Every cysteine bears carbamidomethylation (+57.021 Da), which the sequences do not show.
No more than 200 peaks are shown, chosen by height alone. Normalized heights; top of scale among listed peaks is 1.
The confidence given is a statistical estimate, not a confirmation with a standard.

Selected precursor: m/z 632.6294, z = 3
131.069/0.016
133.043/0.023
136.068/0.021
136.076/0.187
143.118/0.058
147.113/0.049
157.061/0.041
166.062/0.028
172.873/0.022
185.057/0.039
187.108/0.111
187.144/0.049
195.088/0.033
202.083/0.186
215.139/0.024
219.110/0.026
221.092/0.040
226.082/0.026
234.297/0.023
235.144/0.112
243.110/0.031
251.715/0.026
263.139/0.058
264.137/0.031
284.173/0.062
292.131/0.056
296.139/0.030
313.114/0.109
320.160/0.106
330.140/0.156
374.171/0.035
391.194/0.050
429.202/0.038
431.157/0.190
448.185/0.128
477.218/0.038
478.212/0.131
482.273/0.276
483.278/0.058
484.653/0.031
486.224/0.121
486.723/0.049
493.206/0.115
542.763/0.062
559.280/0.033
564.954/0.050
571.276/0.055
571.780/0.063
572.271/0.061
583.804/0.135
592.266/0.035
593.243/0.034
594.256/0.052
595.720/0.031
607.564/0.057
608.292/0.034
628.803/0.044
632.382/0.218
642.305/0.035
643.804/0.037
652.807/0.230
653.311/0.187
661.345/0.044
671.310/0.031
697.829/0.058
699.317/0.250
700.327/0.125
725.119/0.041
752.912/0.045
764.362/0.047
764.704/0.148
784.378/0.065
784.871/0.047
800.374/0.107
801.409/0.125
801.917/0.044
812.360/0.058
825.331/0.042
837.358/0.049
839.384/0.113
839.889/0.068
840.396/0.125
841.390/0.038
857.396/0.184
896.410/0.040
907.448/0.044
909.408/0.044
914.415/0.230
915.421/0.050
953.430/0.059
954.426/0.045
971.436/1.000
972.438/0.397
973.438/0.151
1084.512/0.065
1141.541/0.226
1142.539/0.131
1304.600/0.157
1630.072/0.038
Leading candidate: SNQYVYGIGGGTGCPTHK [99%]
PTMs: only the fixed ones
Calculated mass: 1894.8632 Da
Precursor error: +1.7 ppm
Intensity explained: 66%
Backbone bonds with an ion: 15 of 17
Annotation: 147.113 y1, 284.173 y2, 482.273 y4, 642.305 y5, 699.317 y6, 800.374 y7, 857.396 y8, 429.202 y8^2, 914.415 y9, 971.436 y10, 486.224 y10^2, 1084.512 y11, 542.763 y11^2, 1141.541 y12, 571.276 y12^2, 1304.600 y13, 652.807 y13^2, 202.083 b2, 330.140 b3, 493.206 b4, 812.360 b7, 839.384 y8-H2O, 896.410 y9-H2O, 953.430 y10-H2O, 477.218 y10-H2O^2, 643.804 y13-H2O^2, 185.057 b2-NH3, 313.114 b3-NH3, 221.092 int YG, 235.144 int YV-CO, 243.110 int NQ, 263.139 int YV, 264.137 int QY-CO, 292.131 int QY, 320.160 int VYG, 133.043 C(cam) immonium, 136.076 Y immonium, 483.278 y4 M+1, 486.723 y10^2 M+1, 571.780 y12^2 M+1, 653.311 y13^2 M+1, 700.327 y6 M+1, 915.421 y9 M+1, 954.426 y10-H2O M+1, 972.438 y10 M+1, 973.438 y10 M+2, 1142.539 y12 M+1

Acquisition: The biological source of the sample is Homo sapiens. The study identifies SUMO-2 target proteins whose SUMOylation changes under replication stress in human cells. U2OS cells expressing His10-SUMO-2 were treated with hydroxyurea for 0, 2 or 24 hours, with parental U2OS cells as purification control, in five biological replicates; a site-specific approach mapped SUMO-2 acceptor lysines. The sample: strain: U2OS; extract: His10-SUMO-2 conjugate purification (denaturing). Digestion protease: trypsin. Precursors were fragmented using HCD.